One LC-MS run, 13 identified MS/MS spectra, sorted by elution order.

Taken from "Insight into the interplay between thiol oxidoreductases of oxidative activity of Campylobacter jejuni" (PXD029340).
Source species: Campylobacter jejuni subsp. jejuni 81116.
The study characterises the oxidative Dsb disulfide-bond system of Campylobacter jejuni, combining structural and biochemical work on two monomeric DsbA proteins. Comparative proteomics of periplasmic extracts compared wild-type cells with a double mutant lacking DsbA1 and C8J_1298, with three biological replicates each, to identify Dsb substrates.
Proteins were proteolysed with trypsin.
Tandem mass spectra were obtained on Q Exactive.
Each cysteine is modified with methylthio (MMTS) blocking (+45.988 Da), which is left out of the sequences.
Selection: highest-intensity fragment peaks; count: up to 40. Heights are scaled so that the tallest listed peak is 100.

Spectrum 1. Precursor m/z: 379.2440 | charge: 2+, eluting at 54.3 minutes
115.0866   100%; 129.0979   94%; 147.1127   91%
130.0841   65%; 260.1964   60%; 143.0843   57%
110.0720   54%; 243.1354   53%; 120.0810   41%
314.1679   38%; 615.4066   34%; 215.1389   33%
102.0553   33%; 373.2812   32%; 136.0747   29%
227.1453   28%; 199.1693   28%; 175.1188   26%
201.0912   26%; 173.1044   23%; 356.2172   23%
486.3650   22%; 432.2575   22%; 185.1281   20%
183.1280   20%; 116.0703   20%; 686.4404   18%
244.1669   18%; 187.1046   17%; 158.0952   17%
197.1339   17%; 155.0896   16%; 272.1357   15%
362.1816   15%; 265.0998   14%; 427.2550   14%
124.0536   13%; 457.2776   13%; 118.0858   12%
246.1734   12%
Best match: AAEILLK
Estimated confidence: 0.99
Runners-up: none
Elemental formula: C35H64N8O10; Theoretical neutral mass: 756.4745 Da; Cleavages seen: 6 of 6; Order not shown by the fragments: none
Explained peaks: {"y1": 147.1127, "y2": 260.1964, "y3": 373.2812, "y4": 486.3650, "y5": 615.4066, "y6": 686.4404, "y1-17": 130.0841, "a2": 115.0866, "internal-EIL": 356.2172, "internal-AEIL": 427.2550, "immonium E": 102.0553}

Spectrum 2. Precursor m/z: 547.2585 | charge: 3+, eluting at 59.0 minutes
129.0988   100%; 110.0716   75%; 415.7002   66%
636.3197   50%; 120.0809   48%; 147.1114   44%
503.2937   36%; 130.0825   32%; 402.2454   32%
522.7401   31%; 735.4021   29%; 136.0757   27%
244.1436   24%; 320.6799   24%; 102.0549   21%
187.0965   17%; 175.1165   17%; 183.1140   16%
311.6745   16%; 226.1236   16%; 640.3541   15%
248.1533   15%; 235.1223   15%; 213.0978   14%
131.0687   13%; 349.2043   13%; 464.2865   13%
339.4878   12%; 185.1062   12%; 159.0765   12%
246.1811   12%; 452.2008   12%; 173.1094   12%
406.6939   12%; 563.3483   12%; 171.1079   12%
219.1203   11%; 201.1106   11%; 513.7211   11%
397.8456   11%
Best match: GSTPHFDYVSAETTK
Estimated confidence: 0.90
Runners-up: none
Elemental formula: C72H106N18O26; Theoretical neutral mass: 1638.7526 Da; Cleavages seen: 4 of 14; Order not shown by the fragments: G1-Y8, S10-E12
Explained peaks: {"y1": 147.1114, "y3": 349.2043, "y6": 636.3197, "y7": 735.4021, "immonium E": 102.0549, "immonium H": 110.0716, "immonium F": 120.0809, "immonium Y": 136.0757}

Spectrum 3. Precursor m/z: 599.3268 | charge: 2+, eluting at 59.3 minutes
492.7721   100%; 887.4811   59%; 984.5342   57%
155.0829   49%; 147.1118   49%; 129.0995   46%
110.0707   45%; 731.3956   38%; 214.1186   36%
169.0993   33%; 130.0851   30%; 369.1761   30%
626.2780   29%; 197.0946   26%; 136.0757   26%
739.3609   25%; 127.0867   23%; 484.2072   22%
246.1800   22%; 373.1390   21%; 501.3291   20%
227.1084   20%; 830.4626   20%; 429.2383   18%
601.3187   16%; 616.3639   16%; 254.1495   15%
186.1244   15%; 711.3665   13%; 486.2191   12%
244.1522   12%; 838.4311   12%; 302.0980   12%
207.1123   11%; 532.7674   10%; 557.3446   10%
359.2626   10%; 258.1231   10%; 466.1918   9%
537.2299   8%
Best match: VNPGVDDAALVK
Estimated confidence: 0.99
Runners-up: none
Elemental formula: C52H88N14O18; Theoretical neutral mass: 1196.6401 Da; Cleavages seen: 8 of 11; Order not shown by the fragments: V1-N2, D7-A9
Explained peaks: {"y1": 147.1118, "y2": 246.1800, "y3": 359.2626, "y6": 616.3639, "y7": 731.3956, "y8": 830.4626, "y9": 887.4811, "y10": 984.5342, "y10^2": 492.7721, "b2": 214.1186, "y1-17": 130.0851, "b2-17": 197.0946, "a2": 186.1244, "internal-PG-28": 127.0867, "internal-PG": 155.0829, "internal-PGV": 254.1495, "internal-DDA": 302.0980, "internal-PGVD": 369.1761}

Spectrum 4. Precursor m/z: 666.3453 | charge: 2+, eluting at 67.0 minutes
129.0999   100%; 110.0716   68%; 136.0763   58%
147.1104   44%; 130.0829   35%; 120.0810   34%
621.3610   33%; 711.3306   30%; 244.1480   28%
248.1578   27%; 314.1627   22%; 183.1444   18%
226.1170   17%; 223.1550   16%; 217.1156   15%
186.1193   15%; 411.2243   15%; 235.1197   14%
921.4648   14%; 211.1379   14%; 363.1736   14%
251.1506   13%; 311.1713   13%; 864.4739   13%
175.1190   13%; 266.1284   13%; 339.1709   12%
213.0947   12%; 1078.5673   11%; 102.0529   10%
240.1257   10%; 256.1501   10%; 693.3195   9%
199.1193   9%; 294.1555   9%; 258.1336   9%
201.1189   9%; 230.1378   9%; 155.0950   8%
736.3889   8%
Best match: [-17.0265]-QNLEKDPLYTK
Estimated confidence: 0.99
Runners-up: none
Elemental formula: C60H94N14O20; Theoretical neutral mass: 1330.6769 Da; Cleavages seen: 7 of 10; Order not shown by the fragments: Q1-L3, P7-L8
Explained peaks: {"y1": 147.1104, "y2": 248.1578, "y3": 411.2243, "y5": 621.3610, "y6": 736.3889, "y7": 864.4739, "b3": 339.1709, "b6": 711.3306, "b8": 921.4648, "b6-18": 693.3195, "a3": 311.1713, "immonium Y": 136.0763}

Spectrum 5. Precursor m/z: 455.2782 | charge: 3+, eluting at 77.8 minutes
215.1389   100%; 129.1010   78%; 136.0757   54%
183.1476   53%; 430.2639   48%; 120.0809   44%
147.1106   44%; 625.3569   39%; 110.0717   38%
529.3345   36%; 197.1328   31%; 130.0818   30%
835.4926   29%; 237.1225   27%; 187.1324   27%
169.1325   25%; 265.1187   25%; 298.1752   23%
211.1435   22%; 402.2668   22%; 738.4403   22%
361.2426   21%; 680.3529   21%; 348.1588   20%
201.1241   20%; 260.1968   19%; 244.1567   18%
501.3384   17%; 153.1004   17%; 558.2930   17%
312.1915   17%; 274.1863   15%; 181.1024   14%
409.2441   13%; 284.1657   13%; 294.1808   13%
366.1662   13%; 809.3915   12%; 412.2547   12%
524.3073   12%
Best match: KSTIVPLTYTIK
Estimated confidence: 0.99
Runners-up: none
Elemental formula: C64H110N14O18; Theoretical neutral mass: 1362.8123 Da; Cleavages seen: 8 of 11; Order not shown by the fragments: K1-I4
Explained peaks: {"y1": 147.1106, "y2": 260.1968, "y3": 361.2426, "y4": 524.3073, "y5": 625.3569, "y6": 738.4403, "y7": 835.4926, "b4": 430.2639, "b5": 529.3345, "y1-18": 129.1010, "y7-18^2": 409.2441, "b4-18": 412.2547, "a5": 501.3384, "internal-PLT-18": 294.1808, "internal-PLT": 312.1915, "internal-TYT": 366.1662, "immonium Y": 136.0757}

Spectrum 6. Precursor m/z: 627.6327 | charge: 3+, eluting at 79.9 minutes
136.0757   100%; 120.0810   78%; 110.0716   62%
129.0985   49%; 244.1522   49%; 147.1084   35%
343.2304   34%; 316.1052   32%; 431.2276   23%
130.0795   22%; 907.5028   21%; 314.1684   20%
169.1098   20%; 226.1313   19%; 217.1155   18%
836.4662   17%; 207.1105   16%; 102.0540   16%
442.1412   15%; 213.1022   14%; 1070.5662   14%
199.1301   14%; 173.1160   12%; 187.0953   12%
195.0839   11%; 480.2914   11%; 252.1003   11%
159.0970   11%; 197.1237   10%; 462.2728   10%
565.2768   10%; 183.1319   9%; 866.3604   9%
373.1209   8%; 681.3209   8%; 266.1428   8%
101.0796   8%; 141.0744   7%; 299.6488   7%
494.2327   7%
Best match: EGM[+15.9949]GSVSFYANELHPVK
Estimated confidence: 0.90
Runners-up: none
Elemental formula: C83H125N21O27S; Theoretical neutral mass: 1879.8774 Da; Cleavages seen: 4 of 16; Order not shown by the fragments: E1-F8, N11-L13, H14-K17
Explained peaks: {"y4": 480.2914, "y7": 836.4662, "y8": 907.5028, "y9": 1070.5662, "b4-18": 373.1209, "a1": 102.0540, "immonium H": 110.0716, "immonium F": 120.0810, "immonium Y": 136.0757}

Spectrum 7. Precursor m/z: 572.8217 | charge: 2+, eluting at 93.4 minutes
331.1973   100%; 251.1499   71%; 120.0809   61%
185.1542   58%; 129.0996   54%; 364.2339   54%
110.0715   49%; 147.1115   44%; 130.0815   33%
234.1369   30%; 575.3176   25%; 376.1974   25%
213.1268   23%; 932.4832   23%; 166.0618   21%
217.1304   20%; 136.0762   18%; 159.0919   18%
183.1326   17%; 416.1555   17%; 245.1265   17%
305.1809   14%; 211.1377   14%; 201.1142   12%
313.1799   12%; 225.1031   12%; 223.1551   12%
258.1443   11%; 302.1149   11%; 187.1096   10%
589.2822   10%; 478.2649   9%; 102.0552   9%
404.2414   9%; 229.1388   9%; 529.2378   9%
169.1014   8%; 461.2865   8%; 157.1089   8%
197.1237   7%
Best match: IVDWNLVSAK
Estimated confidence: 0.90
Runners-up: none
Elemental formula: C53H85N13O15; Theoretical neutral mass: 1143.6288 Da; Cleavages seen: 3 of 9; Order not shown by the fragments: I1-V2, D3-V7, S8-A9
Explained peaks: {"y1": 147.1115, "y3": 305.1809, "y8": 932.4832, "immonium W": 159.0919}

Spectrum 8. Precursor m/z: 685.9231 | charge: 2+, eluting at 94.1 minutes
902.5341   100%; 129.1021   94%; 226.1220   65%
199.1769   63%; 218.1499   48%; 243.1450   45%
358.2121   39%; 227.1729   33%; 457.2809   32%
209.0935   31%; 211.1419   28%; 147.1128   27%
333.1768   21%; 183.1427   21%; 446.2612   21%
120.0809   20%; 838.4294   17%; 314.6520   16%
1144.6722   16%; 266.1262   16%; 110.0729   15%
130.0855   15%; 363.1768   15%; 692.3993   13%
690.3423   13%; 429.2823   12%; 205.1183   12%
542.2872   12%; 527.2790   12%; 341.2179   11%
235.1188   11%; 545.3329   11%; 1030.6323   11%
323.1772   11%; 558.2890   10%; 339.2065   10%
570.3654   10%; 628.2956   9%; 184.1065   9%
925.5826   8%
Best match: LLNKPLFVIDAK
Estimated confidence: 0.99
Runners-up: none
Elemental formula: C66H111N15O16; Theoretical neutral mass: 1369.8333 Da; Cleavages seen: 9 of 11; Order not shown by the fragments: P5-L6
Explained peaks: {"y1": 147.1128, "y2": 218.1499, "y3": 333.1768, "y4": 446.2612, "y5": 545.3329, "y6": 692.3993, "y8": 902.5341, "y9": 1030.6323, "y10": 1144.6722, "b2": 227.1729, "b3": 341.2179, "b8": 925.5826, "y1-18": 129.1021, "y1-17": 130.0855, "internal-PL": 211.1419, "internal-NK": 243.1450, "internal-PLF": 358.2121, "internal-PLFV": 457.2809, "internal-PLFVI": 570.3654, "immonium F": 120.0809}

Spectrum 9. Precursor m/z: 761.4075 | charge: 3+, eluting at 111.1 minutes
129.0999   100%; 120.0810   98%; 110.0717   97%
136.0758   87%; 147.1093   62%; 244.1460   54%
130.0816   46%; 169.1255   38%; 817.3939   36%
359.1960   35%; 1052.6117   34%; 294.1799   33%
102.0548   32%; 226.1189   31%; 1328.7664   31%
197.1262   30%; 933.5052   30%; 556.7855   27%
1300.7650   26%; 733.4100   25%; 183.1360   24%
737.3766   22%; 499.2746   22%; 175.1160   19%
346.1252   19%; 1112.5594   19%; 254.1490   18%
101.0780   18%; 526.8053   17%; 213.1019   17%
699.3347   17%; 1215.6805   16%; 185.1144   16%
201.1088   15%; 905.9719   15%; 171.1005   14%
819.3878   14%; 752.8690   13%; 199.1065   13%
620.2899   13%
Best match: LKRPIELSDYIHPVCLPDK
Estimated confidence: 0.90
Runners-up: none
Elemental formula: C103H168N26O28S2; Theoretical neutral mass: 2281.1963 Da; Cleavages seen: 6 of 18; Order not shown by the fragments: L1-D9, P13-C15, P17-K19
Explained peaks: {"y3": 359.1960, "y7": 817.3939, "b9": 1052.6117, "b9^2": 526.8053, "b10": 1215.6805, "b11": 1328.7664, "b12^2": 733.4100, "b15^2": 905.9719, "a11": 1300.7650, "internal-PVC": 346.1252, "immonium E": 102.0548, "immonium H": 110.0717, "immonium Y": 136.0758}

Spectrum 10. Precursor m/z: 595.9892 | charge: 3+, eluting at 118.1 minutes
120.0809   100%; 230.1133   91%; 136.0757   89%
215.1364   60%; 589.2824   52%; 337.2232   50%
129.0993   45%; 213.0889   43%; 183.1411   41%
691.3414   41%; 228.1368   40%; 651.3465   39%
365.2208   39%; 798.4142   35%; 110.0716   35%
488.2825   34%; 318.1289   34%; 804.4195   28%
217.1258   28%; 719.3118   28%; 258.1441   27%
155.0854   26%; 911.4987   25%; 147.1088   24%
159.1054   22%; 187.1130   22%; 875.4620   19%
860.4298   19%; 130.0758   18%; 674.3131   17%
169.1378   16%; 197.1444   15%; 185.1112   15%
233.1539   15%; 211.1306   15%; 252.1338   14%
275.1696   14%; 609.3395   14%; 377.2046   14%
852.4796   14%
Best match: KVDFSNIALFYGGVQK
Estimated confidence: 0.90
Runners-up: none
Elemental formula: C84H128N20O23; Theoretical neutral mass: 1784.9461 Da; Cleavages seen: 7 of 15; Order not shown by the fragments: K1-N6, G12-V14, Q15-K16
Explained peaks: {"y2": 275.1696, "y5": 488.2825, "y6": 651.3465, "y7": 798.4142, "y8": 911.4987, "b6": 691.3414, "b7": 804.4195, "b8": 875.4620, "y2-17": 258.1441, "b6-17": 674.3131, "immonium F": 120.0809, "immonium Y": 136.0757}

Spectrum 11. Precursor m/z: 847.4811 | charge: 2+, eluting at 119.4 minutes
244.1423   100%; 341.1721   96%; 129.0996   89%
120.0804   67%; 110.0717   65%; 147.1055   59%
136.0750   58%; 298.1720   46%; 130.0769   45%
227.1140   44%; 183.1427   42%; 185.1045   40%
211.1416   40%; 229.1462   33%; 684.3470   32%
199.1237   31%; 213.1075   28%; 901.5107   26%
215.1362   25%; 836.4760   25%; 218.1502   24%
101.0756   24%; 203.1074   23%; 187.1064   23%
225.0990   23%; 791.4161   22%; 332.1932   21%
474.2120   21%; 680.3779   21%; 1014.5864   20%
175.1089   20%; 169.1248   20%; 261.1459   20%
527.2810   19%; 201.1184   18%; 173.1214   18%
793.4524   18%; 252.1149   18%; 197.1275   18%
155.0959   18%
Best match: TTLLNHLLNAASLNAK
Estimated confidence: 0.90
Runners-up: none
Elemental formula: C74H128N22O23; Theoretical neutral mass: 1692.9523 Da; Cleavages seen: 4 of 15; Order not shown by the fragments: T1-H6, L8-L13, A15-K16
Explained peaks: {"y2": 218.1502, "y3": 332.1932, "y9": 901.5107, "y10": 1014.5864, "b6": 680.3779, "b7": 793.4524, "b3-18": 298.1720, "a2": 175.1089, "immonium H": 110.0717}

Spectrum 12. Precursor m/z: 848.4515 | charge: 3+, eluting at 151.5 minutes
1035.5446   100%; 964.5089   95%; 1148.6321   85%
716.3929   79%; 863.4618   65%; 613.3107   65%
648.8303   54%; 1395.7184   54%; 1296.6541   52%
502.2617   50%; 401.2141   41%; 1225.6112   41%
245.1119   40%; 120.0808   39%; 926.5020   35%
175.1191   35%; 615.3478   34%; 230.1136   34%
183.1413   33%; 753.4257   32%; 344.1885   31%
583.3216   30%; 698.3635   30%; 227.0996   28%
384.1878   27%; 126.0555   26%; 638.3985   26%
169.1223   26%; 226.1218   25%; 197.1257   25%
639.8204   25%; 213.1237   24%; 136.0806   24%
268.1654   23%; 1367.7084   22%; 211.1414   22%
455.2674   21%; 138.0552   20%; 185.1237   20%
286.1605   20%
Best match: TRGPLLDNGSVDAVIATFTITPER
Estimated confidence: 0.99
Runners-up: none
Elemental formula: C111H183N31O37; Theoretical neutral mass: 2542.3391 Da; Cleavages seen: 13 of 23; Order not shown by the fragments: T1-L6, N8-D12, P22-E23
Explained peaks: {"y1": 175.1191, "y3": 401.2141, "y4": 502.2617, "y5": 615.3478, "y6": 716.3929, "y7": 863.4618, "y8": 964.5089, "y9": 1035.5446, "y10": 1148.6321, "b6": 638.3985, "b7": 753.4257, "b12": 1225.6112, "b12^2": 613.3107, "b13": 1296.6541, "b13^2": 648.8303, "b14": 1395.7184, "b14^2": 698.3635, "y3-17": 384.1878, "b13-18^2": 639.8204, "internal-GPL": 268.1654, "immonium F": 120.0808}

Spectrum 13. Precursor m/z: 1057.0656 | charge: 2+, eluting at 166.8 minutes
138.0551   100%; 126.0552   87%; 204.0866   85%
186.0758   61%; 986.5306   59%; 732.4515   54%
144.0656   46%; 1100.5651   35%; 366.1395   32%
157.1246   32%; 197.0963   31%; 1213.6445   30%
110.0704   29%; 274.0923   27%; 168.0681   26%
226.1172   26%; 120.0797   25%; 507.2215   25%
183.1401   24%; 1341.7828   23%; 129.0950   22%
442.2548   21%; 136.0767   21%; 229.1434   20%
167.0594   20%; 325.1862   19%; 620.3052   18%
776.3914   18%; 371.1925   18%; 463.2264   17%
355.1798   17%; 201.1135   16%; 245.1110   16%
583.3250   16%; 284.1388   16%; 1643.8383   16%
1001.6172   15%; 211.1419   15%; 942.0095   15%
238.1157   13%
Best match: ALEGVESTLLNPINTWLDK
Estimated confidence: 0.90
Runners-up: none
Elemental formula: C95H153N23O31; Theoretical neutral mass: 2112.1103 Da; Cleavages seen: 6 of 18; Order not shown by the fragments: A1-G4, E6-L9, P12-I13, N14-K19
Explained peaks: {"y6": 776.3914, "y8": 986.5306, "y9": 1100.5651, "y10": 1213.6445, "y14": 1643.8383, "b4": 371.1925, "y2-17": 245.1110}